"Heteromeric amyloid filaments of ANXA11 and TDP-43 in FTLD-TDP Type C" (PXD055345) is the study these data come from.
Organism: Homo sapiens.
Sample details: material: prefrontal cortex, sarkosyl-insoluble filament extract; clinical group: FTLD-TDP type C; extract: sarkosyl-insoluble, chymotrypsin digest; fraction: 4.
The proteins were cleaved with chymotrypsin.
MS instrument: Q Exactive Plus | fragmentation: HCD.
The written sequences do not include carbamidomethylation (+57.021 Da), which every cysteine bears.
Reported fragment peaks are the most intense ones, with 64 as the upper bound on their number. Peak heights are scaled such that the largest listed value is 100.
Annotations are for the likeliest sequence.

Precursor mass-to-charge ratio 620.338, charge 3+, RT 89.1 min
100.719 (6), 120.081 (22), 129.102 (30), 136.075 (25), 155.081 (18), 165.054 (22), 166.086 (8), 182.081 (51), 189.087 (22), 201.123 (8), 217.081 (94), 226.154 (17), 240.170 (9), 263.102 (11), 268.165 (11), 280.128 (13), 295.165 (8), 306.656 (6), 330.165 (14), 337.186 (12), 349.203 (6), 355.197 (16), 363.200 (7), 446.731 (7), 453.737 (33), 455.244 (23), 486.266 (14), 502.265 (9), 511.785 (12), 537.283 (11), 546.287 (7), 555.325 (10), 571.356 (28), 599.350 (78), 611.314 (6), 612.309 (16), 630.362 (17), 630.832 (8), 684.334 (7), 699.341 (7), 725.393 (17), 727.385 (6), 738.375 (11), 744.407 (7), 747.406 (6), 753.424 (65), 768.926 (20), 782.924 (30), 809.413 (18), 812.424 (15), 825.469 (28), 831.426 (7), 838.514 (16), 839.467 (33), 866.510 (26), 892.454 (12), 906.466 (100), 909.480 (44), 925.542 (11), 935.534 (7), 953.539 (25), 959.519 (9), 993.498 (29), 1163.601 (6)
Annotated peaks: imm Y at 136.075; int(PG) at 155.081; y1 at 182.081; int(LS) at 201.123; int(IPG) at 268.165; y2 at 295.165; int(DLT) at 330.165; int(PGLS) at 355.197; y8^2 at 453.737; b4 at 486.266; a5 at 571.356; b5 at 599.350; int(PAERSA) at 612.309; y12^2 at 630.832; y6 at 738.375; b14^2 at 747.406; b7 at 753.424; b15^2 at 782.924; y7 at 809.413; a8 at 838.514; b16^2 at 839.467; b8 at 866.510; y8 at 906.466; a9 at 925.542; b9-H2O at 935.534; b9 at 953.539; y9 at 993.498; y11 at 1163.601
Suggested sequence: RDLTIPGLSPAERSAIY
Match probability: 0.99
Share of listed intensity explained: 56%
Bond coverage: 11 of 16
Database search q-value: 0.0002
From protein: Acyl-CoA dehydrogenase family member 11 (ACAD11, Q709F0)
Position in protein: 130-146
Taxon: Homo sapiens
Observed mass: 1857.992 Da